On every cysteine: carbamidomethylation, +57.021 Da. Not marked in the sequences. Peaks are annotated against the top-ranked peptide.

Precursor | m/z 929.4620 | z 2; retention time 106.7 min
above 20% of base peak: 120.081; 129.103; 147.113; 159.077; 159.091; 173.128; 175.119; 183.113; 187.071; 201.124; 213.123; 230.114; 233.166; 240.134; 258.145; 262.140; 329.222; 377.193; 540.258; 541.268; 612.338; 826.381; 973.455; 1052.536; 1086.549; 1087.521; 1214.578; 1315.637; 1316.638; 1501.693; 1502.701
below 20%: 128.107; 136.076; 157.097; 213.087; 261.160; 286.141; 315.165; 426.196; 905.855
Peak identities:
mz,ion
120.08,imm F
129.10,GV-CO internal
136.08,imm Y
157.10,GV internal
159.08,TG internal
173.13,a2
175.12,y1
183.11,b2-H2O
187.07,GE internal
201.12,b2
230.11,TQ internal
233.17,LF-CO internal
240.13,b3-H2O
258.15,b3
261.16,LF internal
286.14,VGE internal
315.17,TGVG internal
377.19,y3
540.26,y4
826.38,y7
973.46,y8
1086.55,y9
1214.58,y10
1315.64,y11
1316.64,y11 13C
1501.69,y13
1502.70,y13 13C
Hits:
- VTGVGETQLFGTQYAMR 99%
Chemical formula: C81H128N22O26S | Error: +0.2 ppm | Share of listed intensity explained: 79% | Cleavages seen: 11 of 16 | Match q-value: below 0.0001 | Protein match: Efflux pump membrane transporter (acrB, B4EU69) | Organism: Proteus mirabilis | Observed mass: 1856.909 Da

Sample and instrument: Species listed for the study: Candida albicans and Proteus mirabilis HI4320. Sample details: strain: HI4320; medium: KBM cell culture medium; treatment: none (unconditioned medium); time: 5 h. Digestion protease: trypsin. Recorded on Q Exactive HF.